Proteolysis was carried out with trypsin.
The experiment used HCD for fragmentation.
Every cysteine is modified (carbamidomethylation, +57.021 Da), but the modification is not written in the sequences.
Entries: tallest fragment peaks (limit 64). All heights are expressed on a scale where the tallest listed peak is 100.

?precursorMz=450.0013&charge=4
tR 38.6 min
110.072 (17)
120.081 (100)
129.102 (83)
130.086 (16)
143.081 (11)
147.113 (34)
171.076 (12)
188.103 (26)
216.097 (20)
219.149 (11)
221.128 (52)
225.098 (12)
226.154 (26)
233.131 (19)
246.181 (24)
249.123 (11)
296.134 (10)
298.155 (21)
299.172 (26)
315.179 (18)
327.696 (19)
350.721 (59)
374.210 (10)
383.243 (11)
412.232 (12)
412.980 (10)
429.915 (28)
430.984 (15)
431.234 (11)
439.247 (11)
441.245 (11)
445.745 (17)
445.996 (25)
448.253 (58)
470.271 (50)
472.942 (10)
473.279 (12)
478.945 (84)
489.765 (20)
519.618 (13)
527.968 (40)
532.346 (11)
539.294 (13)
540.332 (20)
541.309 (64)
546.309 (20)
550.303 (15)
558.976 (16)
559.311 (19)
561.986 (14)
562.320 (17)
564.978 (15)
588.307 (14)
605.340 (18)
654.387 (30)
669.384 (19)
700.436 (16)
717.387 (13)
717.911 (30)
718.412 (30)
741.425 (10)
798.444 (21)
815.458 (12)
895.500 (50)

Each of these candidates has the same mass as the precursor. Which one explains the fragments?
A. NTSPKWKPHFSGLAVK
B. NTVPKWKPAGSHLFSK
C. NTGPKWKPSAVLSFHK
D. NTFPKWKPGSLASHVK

Answer: D

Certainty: near certain
Ion assignments: 147.11 is y1 +K | 246.18 is y2 +V | 383.24 is y3 +H | 470.27 is y4 +S | 541.31 is y5 +A | 654.39 is y6 +L | 327.70 is y6²⁺ | 741.43 is y7 +S | 798.44 is y8 +G | 895.50 is y9 +P | 448.25 is y9²⁺ | 299.17 is y9³⁺ | 605.34 is y11²⁺ +WK | 669.38 is y12²⁺ +K | 717.91 is y13²⁺ +P | 478.95 is y13³⁺ | 527.97 is y14³⁺ +F | 216.10 is b2 +NT | 588.31 is b5 +FPK | 129.10 is y1-H2O | 130.09 is y1-NH3 | 439.25 is y9-H2O²⁺ | 188.10 is a2 | 445.75 is precursor-NH3⁴⁺ | 221.13 is internal-TF-CO | 225.10 is internal-SH | 226.15 is internal-PK | 249.12 is internal-TF | 296.13 is internal-ASH | 315.18 is internal-KW | 412.23 is internal-PKW | 540.33 is internal-PKWK | 110.07 is immonium H | 120.08 is immonium F | 446.00 is precursor-NH3⁴⁺ iso1 | 718.41 is y13²⁺ iso1